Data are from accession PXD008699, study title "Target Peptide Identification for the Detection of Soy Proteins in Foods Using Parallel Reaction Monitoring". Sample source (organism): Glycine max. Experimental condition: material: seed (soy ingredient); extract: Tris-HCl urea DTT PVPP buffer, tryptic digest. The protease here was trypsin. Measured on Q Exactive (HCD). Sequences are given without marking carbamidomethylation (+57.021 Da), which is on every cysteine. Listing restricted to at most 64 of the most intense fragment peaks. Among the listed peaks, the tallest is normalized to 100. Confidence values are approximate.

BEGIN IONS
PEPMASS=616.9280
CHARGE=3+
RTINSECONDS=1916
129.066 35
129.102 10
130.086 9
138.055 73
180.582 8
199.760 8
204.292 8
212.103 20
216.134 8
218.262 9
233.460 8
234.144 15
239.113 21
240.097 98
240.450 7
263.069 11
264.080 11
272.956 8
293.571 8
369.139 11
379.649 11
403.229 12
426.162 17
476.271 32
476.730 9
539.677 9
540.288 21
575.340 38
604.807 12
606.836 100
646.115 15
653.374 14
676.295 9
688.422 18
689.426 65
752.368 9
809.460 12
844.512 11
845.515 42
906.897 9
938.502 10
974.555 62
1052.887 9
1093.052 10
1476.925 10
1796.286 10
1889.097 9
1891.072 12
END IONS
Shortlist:
1) AM(ox)DGDM(ox)EEEGVLHVER | 90%
Mass error: -2.4 ppm; Explained intensity: 7%; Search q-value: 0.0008; Measured neutral mass: 1847.762 Da; Order taken from the database: A1-E8, G10-V11, V14-R16
Fragment ions: 403.229 y3, 540.288 y4, 653.374 y5, 809.460 y7, 938.502 y8